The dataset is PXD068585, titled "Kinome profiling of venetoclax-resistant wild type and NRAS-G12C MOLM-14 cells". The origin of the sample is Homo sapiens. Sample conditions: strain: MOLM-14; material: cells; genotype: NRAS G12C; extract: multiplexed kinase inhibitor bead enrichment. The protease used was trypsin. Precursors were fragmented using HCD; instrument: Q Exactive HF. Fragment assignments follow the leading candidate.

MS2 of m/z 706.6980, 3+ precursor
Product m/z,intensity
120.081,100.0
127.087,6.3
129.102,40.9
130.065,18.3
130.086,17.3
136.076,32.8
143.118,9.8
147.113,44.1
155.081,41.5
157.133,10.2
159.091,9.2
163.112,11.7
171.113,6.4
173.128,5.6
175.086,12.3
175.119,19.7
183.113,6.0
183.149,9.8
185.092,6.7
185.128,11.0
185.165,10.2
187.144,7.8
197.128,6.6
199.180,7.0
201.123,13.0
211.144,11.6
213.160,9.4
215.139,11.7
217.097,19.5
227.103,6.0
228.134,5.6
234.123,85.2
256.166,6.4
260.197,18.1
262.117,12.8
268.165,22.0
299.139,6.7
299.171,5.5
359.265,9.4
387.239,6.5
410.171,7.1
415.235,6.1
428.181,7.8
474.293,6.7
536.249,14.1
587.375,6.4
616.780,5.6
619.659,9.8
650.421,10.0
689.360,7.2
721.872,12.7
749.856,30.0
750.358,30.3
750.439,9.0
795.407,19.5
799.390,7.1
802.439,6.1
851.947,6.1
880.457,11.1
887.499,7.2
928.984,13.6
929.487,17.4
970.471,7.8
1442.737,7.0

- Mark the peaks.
  m/z 147.113: y1 +K
m/z 260.197: y2 +I
m/z 359.265: y3 +V
m/z 474.293: y4 +D
m/z 587.375: y5 +L
m/z 750.439: y6 +Y
m/z 887.499: y7 +H
m/z 1442.737: y12
m/z 721.872: y12^2
m/z 795.407: y13^2 +F
m/z 851.947: y14^2 +I
m/z 880.457: y15^2 +G
m/z 928.984: y16^2 +P
m/z 619.659: y16^3
m/z 262.117: b2 +NF
m/z 129.102: y1-H2O
m/z 130.086: y1-NH3
m/z 234.123: a2
m/z 127.087: int. PG-CO
m/z 143.118: int. GI-CO
m/z 155.081: int. PG
m/z 171.113: int. GI
m/z 185.165: int. VI-CO
m/z 213.160: int. VI
m/z 268.165: int. PGI
m/z 415.235: int. FPGI
m/z 120.081: imm F
m/z 136.076: imm Y
m/z 929.487: y16^2+i

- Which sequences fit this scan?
  1. NFPGIFGNQQQHYLDVIK [0.99]